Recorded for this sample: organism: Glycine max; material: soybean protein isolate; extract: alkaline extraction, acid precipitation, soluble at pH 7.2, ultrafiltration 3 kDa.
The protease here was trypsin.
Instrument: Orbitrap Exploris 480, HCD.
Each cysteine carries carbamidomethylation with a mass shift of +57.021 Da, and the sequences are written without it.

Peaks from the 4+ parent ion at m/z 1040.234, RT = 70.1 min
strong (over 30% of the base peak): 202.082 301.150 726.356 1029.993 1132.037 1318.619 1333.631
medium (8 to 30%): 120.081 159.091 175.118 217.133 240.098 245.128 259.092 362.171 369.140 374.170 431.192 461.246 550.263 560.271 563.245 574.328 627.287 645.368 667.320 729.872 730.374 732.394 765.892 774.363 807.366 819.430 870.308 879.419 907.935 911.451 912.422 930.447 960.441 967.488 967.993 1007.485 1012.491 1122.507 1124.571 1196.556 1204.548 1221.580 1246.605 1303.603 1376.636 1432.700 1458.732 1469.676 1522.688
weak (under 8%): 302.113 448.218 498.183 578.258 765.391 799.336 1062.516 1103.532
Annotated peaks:
175.118,y1+
461.246,y4+
574.328,y5+
645.368,y6+
732.394,y7+
819.430,y8+
1062.516,y11+
1333.631,y14+
667.320,y14++
1432.700,y15+
907.935,y19++
1029.993,y21++
1103.532,y22++
1132.037,y23++
1196.556,y24++
1318.619,y26++
879.419,y26+++
202.082,b2+
301.150,b3+
448.218,b4+
563.245,b5+
807.366,b7+
1007.485,b9+
1122.507,b10+
1221.580,b11+
1522.688,b13+
431.192,b4-NH3+
1204.548,b11-NH3+
217.133,int(PF-CO)
245.128,int(PF)
302.113,int(WD)
362.171,int(VFD)
374.170,int(PFE)
560.271,int(PFSLD)
578.258,int(PFEGF)
627.287,int(PFSTGH)
120.081,imm F
159.091,imm W
Peptide: SNVFDPFSLDVWDPFEGFPFSTGHVPSSGGESSAIANTR [0.99]
Modifications: none | Elemental formula: C188H265N47O61 | Matched intensity: 68% | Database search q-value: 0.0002 | Source protein: SHSP domain-containing protein (LOC100500475, C6T1V2) | Position in protein: 13-51 | Precursor neutral mass: 4156.907 Da | Residues the ladder does not order: S1-N2, P6-F7, S8-L9, W12-D13, P14-F15, P19-F20, S21-H24, P26-S28, G29-E31, A36-T38